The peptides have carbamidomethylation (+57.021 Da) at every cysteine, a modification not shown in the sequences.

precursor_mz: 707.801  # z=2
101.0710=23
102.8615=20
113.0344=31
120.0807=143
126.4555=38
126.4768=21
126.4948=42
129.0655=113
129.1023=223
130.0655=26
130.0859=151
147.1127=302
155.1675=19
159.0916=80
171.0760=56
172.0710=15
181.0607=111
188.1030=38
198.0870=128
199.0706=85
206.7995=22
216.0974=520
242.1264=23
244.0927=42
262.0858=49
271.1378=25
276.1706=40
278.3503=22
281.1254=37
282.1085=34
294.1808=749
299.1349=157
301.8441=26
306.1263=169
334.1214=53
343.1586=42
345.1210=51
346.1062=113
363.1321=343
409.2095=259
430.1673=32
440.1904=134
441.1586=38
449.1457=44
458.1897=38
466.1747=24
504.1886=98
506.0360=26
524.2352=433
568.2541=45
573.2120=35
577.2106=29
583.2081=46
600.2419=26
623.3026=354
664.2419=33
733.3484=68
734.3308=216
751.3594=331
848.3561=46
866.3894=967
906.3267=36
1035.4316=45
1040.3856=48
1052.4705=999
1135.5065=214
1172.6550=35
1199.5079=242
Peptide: TNM[Oxidation]WDQVDDFK
Confidence: 0.99
Formula: C61H87N15O22S | Explained intensity: 86% | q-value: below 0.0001 | Source protein: C-CAP/cofactor C-like domain-containing protein (SMACR_03695, A0A8S9A1S2) | Protein's organism: Sordaria macrospora | Observed mass: 1413.587 Da
Peaks accounted for: 101.0710: Q immonium, 120.0807: F immonium, 129.1023: y1-H2O, 130.0859: y1-NH3, 147.1127: y1, 159.0916: W immonium, 188.1030: a2, 198.0870: b2-H2O, 199.0706: b2-NH3, 216.0974: b2, 244.0927: int. DQ, 262.0858: int. NM[Oxidation], 276.1706: y2-H2O, 294.1808: y2, 299.1349: b3-CH4SO, 306.1263: int. M[Oxidation]W-CO, 334.1214: int. M[Oxidation]W, 343.1586: int. DQV, 345.1210: b3-H2O, 346.1062: b3-NH3, 363.1321: b3, 409.2095: y3, 449.1457: int. M[Oxidation]WD, 458.1897: int. DQVD, 524.2352: y4, 577.2106: int. M[Oxidation]WDQ, 600.2419: b5-CH4SO, 623.3026: y5, 664.2419: b5, 733.3484: y6-H2O, 734.3308: y6-NH3, 751.3594: y6, 866.3894: y7, 1035.4316: y8-NH3, 1052.4705: y8, 1135.5065: y9-CH4SO, 1199.5079: y9

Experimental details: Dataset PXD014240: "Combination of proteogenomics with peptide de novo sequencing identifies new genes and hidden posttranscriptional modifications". The sample is from Sordaria macrospora. Sample details: strain: R19027 (wild type); genotype: wild type; genome: PRJNA391581; material: mycelium; time: 7 days; medium: BMM liquid medium; method: trypsin digestion, pH 8. The digestion used trypsin.